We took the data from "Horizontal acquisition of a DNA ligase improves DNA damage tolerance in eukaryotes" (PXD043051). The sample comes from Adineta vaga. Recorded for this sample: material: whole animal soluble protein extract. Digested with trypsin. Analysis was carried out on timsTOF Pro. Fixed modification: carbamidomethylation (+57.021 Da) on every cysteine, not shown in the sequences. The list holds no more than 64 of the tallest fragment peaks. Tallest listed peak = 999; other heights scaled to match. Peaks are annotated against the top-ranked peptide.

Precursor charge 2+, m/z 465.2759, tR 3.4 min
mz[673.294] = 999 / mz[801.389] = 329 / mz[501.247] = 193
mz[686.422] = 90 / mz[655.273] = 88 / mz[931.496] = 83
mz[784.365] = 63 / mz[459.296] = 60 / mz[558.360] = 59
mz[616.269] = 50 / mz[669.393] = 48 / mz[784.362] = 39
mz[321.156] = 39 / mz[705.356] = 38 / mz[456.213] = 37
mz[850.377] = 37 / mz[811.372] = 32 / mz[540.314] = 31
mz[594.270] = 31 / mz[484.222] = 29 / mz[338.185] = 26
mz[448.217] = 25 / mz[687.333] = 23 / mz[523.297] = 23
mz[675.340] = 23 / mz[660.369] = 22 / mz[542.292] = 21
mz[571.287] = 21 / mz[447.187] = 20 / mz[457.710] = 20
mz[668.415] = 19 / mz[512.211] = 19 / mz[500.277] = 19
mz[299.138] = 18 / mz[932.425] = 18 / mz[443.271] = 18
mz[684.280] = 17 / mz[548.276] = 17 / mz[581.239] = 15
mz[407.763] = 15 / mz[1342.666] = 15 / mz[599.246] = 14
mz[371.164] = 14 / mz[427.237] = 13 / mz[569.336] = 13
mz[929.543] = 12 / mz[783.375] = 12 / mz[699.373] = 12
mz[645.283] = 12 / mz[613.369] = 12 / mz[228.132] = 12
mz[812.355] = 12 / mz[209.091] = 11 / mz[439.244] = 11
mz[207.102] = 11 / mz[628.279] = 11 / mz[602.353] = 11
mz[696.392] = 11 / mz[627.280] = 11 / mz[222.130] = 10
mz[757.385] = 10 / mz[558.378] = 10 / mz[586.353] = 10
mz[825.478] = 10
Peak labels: 407.76 -> y7(2+), 459.30 -> y4, 542.29 -> b5, 558.36 -> y5, 669.39 -> y6-NH3, 686.42 -> y6, 929.54 -> prec
Putative peptide: DKQVAQLK 90%
PTMs: none | Formula: C40H72N12O13 | Calculated mass: 928.5342 Da | Error: +3.3 ppm | Intensity explained: 10% | Bond coverage: 5 of 7 | Order not fixed by the main ion series: Q6-K8